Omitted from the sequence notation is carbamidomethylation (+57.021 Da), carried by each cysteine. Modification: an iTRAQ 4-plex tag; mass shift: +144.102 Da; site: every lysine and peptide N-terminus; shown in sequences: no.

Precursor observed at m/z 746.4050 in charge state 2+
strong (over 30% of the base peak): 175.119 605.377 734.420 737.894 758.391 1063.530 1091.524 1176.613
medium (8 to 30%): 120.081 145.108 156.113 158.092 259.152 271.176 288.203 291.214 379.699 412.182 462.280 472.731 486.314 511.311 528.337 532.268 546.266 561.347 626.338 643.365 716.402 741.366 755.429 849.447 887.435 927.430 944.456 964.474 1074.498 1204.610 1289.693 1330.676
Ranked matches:
  NLRDDEGFIIR [almost certain, 99%]
Formula: C62[13C]3H106N19[15N]O20
Bond coverage: 9 of 10
Measured neutral mass: 1490.795 Da
Interpreted peaks: {"120.081": "F immonium", "145.108": "intact tag", "158.092": "y1-NH3", "175.119": "y1", "259.152": "b1", "271.176": "y2-NH3", "288.203": "y2", "379.699": "b5(2+)", "472.731": "b7(2+)", "511.311": "b3-NH3", "528.337": "b3", "546.266": "b8(2+)", "605.377": "y5", "626.338": "b4-NH3", "643.365": "b4", "716.402": "y6-H2O", "734.420": "y6", "737.894": "precursor-NH3(2+)", "741.366": "b5-NH3", "758.391": "b5", "849.447": "y7", "887.435": "b6", "927.430": "b7-NH3", "944.456": "b7", "964.474": "y8", "1063.530": "a8", "1074.498": "b8-NH3", "1091.524": "b8", "1176.613": "a9", "1204.610": "b9"}

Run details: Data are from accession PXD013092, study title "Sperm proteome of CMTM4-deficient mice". The sample derives from Mus musculus. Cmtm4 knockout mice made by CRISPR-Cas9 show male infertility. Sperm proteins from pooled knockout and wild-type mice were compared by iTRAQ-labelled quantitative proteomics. Sample details: material: sperm; itraq mix: Cmtm4 knockout and wild type. Proteins were cut into peptides with trypsin. MS instrument: Q Exactive.